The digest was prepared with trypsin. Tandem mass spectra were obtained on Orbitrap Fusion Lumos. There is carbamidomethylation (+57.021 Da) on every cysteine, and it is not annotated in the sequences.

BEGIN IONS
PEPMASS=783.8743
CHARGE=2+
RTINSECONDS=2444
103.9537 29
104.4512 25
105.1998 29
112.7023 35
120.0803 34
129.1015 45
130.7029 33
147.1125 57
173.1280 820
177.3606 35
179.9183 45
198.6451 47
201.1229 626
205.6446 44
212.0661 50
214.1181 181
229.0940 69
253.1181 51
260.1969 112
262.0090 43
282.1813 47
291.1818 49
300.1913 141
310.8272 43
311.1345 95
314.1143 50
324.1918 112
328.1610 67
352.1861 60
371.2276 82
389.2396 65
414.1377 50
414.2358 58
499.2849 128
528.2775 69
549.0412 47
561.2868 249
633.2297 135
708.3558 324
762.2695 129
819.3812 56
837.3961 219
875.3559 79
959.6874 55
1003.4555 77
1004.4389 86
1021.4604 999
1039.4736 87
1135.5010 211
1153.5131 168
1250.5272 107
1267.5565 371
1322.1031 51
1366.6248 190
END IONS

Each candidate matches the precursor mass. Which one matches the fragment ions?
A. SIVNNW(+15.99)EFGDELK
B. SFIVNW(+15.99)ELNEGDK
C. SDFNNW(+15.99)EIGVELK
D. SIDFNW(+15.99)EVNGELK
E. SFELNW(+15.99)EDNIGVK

Candidate A.

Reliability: fairly confident, 90%
Fragment annotation: 147.1125 -> y1+; 260.1969 -> y2+; 389.2396 -> y3+; 561.2868 -> y5+; 708.3558 -> y6+; 837.3961 -> y7+; 1039.4736 -> y8+; 1153.5131 -> y9+; 1267.5565 -> y10+; 1366.6248 -> y11+; 201.1229 -> b2+; 300.1913 -> b3+; 414.2358 -> b4+; 528.2775 -> b5+; 129.1015 -> y1-H2O+; 371.2276 -> y3-H2O+; 819.3812 -> y7-H2O+; 1021.4604 -> y8-H2O+; 1135.5010 -> y9-H2O+; 1250.5272 -> y10-NH3+; 282.1813 -> b3-H2O+; 173.1280 -> a2+; 214.1181 -> internal-VN; 229.0940 -> internal-NN; 328.1610 -> internal-VNN; 120.0803 -> imm(F)